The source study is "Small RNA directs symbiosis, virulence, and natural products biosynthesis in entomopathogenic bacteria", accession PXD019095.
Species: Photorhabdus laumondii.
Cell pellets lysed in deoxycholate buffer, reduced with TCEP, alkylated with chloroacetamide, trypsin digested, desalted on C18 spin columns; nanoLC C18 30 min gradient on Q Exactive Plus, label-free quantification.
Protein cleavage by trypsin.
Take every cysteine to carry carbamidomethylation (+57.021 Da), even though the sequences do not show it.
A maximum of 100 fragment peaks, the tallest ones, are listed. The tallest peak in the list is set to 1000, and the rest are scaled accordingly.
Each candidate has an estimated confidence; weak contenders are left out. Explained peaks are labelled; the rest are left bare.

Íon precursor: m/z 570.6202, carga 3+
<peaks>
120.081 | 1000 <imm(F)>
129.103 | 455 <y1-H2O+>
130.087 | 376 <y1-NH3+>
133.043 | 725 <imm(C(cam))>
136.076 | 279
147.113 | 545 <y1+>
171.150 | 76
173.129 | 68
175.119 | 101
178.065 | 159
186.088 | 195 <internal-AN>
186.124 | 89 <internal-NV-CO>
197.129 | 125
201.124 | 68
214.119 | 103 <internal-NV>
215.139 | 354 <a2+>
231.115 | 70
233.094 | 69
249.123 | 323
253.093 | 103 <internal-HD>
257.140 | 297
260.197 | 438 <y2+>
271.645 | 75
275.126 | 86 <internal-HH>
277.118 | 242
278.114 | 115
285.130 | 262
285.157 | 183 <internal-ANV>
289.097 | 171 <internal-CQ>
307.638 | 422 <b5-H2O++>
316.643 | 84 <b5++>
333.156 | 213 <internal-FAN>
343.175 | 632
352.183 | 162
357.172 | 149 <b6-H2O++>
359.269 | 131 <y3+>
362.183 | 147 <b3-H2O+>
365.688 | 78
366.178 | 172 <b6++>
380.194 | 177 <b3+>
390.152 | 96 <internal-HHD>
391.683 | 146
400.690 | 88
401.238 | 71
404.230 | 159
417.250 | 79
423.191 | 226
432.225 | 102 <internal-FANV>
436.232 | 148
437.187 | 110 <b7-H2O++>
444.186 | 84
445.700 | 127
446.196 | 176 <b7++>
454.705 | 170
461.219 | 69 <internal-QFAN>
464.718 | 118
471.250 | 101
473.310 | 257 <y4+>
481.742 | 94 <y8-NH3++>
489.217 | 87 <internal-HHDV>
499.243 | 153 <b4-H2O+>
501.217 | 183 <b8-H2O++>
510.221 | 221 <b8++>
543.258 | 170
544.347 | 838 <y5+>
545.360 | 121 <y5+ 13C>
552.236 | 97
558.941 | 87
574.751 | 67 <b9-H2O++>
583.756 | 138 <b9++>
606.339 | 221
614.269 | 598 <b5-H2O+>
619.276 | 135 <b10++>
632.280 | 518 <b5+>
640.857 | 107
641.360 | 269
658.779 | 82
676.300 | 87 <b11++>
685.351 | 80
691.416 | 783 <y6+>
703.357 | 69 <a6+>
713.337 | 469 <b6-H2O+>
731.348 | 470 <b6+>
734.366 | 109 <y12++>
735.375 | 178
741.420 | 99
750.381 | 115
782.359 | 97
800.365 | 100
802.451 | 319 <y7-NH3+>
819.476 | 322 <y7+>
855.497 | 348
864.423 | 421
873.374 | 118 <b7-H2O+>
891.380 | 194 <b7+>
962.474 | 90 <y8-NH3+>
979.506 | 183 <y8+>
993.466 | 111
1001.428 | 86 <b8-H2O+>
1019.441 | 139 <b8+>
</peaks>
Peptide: ELHHDVCQFANVLK
Certainty: 99%
Chemical formula: C75H116N22O22S; Calculated mass: 1708.8355 Da; Bonds covered: 11 of 13; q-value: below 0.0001; Protein match: Acetyl-coenzyme A synthetase (acs, Q7MBA6); Species: Photorhabdus laumondii; Precursor neutral mass: 1708.839 Da; Order taken from the database: E1-L2, H4-D5
Probable second peptide in the scan: FEEEGIFNR/2 at m/z 570.77, with y1+ 175.119, b2+ 277.118, y3+ 436.232, y5+ 606.339, y6+ 735.375, y7+ 864.423, y8+ 993.466